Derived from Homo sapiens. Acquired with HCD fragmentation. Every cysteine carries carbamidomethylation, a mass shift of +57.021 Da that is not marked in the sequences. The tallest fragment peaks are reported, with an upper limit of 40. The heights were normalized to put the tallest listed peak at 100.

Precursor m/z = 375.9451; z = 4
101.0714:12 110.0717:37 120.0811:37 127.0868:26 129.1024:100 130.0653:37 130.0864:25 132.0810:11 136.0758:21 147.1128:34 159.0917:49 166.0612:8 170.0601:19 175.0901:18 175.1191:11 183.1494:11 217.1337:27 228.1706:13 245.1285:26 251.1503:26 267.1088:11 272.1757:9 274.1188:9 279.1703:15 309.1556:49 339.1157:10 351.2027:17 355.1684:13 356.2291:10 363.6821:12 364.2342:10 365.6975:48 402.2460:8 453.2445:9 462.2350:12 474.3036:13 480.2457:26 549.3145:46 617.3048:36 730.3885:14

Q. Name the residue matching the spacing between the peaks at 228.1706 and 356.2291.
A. The spacing of 128.0585 matches glutamine (Q), whose residue mass is 128.0586.

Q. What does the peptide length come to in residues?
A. Residue count: 12.

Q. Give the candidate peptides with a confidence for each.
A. KVQNDWLHEGFK (confident, 99%)

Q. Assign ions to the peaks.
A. {"101.07": "immonium Q", "110.07": "immonium H", "120.08": "immonium F", "129.10": "y1-H2O", "130.09": "y1-NH3", "147.11": "y1", "159.09": "immonium W", "228.17": "b2", "251.15": "internal-LH", "267.11": "internal-HE", "309.16": "y5^2", "351.20": "y3", "356.23": "b3", "365.70": "y6^2", "453.24": "b4-NH3", "462.24": "y4-H2O", "480.25": "y4", "617.30": "y5", "730.39": "y6"}

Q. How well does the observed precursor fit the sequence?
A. Referenced to the computed m/z of 375.9453, the error is -0.5 ppm.